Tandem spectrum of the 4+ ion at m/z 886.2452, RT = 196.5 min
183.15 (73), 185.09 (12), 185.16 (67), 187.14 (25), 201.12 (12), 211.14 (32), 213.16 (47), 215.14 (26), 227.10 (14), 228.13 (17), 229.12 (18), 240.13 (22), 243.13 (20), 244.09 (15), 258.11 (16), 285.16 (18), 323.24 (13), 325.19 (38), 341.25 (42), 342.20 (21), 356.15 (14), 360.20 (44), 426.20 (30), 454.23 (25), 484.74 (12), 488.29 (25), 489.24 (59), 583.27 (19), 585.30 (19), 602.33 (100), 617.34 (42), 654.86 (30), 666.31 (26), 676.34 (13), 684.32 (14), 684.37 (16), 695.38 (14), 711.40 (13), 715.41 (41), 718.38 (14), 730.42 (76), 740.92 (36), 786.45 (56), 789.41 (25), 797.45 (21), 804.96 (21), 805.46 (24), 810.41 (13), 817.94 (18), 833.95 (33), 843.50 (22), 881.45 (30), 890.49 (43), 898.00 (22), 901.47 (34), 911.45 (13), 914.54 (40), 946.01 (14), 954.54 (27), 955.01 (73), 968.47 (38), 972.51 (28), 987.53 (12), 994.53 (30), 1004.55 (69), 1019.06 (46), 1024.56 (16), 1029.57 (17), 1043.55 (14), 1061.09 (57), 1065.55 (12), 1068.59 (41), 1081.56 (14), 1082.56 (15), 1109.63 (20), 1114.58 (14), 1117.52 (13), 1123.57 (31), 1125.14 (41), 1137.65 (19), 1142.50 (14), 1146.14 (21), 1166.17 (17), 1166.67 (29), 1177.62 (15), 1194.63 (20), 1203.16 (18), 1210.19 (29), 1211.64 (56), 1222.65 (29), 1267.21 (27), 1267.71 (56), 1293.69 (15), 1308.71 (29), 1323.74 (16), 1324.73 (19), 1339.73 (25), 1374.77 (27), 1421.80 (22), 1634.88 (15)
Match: KIVPLNEETINGLLVELADRIPAAADAILEANR
ID confidence: firm
Not ruled out: nothing close
Mods: none | Chemical formula: C156H265N43O50 | Monoisotopic mass: 3540.9515 Da | Error: +0.0 ppm | Explained intensity: 56% | Cleavages seen: 22 of 32 | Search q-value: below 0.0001 | From protein: Gamma-glutamyl phosphate reductase (proA, Q8KCE9) | Protein positions: 20-52
Peak annotations: {"y5": 602.33, "y18^2+": 955.01, "y19^2+": 1004.55, "int(IV-CO)": 185.16, "y4": 489.24, "y20^2+": 1061.09, "y7": 786.45, "y12": 1211.64, "int(IV)": 213.16, "y3": 360.20, "y17^2+": 890.49, "b3": 341.25, "y6": 715.41, "int(PLN)": 325.19, "y14^2+": 740.92, "y8": 901.47, "y16^2+": 833.95, "b4-NH3^2+": 211.14, "b12^2+": 654.86, "int(PAAAD)": 426.20, "b12": 1308.71, "b21^2+ 13C": 1166.67, "y9": 972.51, "int(TI)": 215.14, "int(PLNE)": 454.23, "int(TI-CO)": 187.14, "b13": 1421.80, "int(PAA)": 240.13, "int(LVE)": 342.20, "y22^2+": 1146.14, "int(EL)": 243.13, "b20^2+": 1109.63, "y5-NH3": 585.30, "b10": 1137.65, "y13": 1324.73, "int(PLNEE)": 583.27, "y23^2+": 1203.16, "int(VE)": 229.12, "int(ING)": 285.16, "b21^2+": 1166.17, "int(LN)": 228.13, "int(AAD)": 258.11, "b9": 1024.56, "int(NE)": 244.09, "y18-H2O^2+": 946.01, "int(PLNEET)": 684.32, "y10": 1043.55, "y11": 1114.58, "b3-H2O": 323.24, "b13^2+": 711.40, "int(VE-CO)": 201.12}

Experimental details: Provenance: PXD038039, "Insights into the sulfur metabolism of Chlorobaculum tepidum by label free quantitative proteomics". Sample: Chlorobaculum tepidum TLS. The sample: material: whole cell lysate; time: 20 hours post incubation. The proteins had been digested by trypsin. Acquired with HCD fragmentation.